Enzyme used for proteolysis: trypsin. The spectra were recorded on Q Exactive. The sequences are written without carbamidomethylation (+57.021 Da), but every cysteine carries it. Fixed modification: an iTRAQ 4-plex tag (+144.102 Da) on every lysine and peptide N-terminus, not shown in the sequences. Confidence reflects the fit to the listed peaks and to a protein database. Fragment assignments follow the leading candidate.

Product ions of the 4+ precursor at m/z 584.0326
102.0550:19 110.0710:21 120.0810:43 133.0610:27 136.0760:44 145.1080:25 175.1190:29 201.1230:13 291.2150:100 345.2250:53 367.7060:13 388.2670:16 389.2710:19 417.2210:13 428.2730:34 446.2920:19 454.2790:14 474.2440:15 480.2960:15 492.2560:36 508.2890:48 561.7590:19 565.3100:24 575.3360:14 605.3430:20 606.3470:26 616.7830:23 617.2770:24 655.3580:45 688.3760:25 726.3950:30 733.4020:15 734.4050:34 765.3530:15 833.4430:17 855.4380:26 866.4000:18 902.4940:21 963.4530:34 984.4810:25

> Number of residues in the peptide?
The peptide has 17 residues.

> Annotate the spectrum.
imm. E = 102.0550; imm. H = 110.0710; imm. F = 120.0810; imm. Y = 136.0760; cleaved tag = 145.1080; y1 = 291.2150; b2 = 345.2250; y6++ = 417.2210; y2 = 428.2730; a3 = 480.2960; b3 = 508.2890; y8++ = 561.7590; y9-H2O++ = 616.7830; y9-NH3++ = 617.2770; b4 = 655.3580; b5 = 726.3950; y6 = 833.4430; b6 = 855.4380; b7 = 984.4810

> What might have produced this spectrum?
  TVYFAEEVQCEGNSFHK (99%)